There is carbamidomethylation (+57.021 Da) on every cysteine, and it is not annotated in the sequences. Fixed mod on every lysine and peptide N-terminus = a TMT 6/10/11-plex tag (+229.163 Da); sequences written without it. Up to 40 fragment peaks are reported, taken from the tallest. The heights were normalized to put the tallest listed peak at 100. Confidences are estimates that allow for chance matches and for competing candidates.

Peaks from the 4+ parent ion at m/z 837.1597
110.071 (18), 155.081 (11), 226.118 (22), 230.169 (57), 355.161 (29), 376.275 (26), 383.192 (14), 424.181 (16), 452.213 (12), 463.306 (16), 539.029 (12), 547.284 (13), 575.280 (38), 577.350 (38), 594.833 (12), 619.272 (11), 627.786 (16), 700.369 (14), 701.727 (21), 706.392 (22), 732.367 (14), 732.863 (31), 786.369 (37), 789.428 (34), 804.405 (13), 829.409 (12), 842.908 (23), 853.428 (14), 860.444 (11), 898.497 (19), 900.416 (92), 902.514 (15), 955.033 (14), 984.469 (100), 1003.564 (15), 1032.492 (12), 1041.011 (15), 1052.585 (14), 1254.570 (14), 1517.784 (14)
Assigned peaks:
| m/z | ion |
|---|---|
| 376.275 | y1 +K |
| 463.306 | y2 +S |
| 577.350 | y3 +N |
| 706.392 | y4 +E |
| 853.428 | y5 +M[Oxidation] |
| 732.367 | y11++ |
| 575.280 | b3 +ACN |
| 786.369 | b5 +PN |
| 900.416 | b6 +N |
| 1254.570 | b9 +PQE |
| 789.428 | y5-CH4SO |
| 902.514 | y6-CH4SO |
| 700.369 | y11-CH4SO++ |
| 547.284 | a3 |
| 355.161 | int. PQE |
| 383.192 | int. PGLD |
| 230.169 | whole tag |
Candidates: {"ACNPNNPQECLLLEPGLDDIM[Oxidation]ENSK": "good"}
Modified residues: oxidation on M21
Chemical formula: C134[13C]8H231N35[15N]2O49S3
Calculated monoisotopic mass: 3344.6093 Da
Precursor error: +0.1 ppm
Intensity explained: 52%
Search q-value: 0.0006
Protein's organism: Felis catus

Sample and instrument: Biological source: Felis catus. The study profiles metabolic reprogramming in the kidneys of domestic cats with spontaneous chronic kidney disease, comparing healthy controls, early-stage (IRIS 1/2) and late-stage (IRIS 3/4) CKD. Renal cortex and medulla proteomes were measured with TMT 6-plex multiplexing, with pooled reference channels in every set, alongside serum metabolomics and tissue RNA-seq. The sample: material: kidney cortex. Proteolytic enzyme: trypsin. The peptides were measured on Orbitrap Fusion Lumos.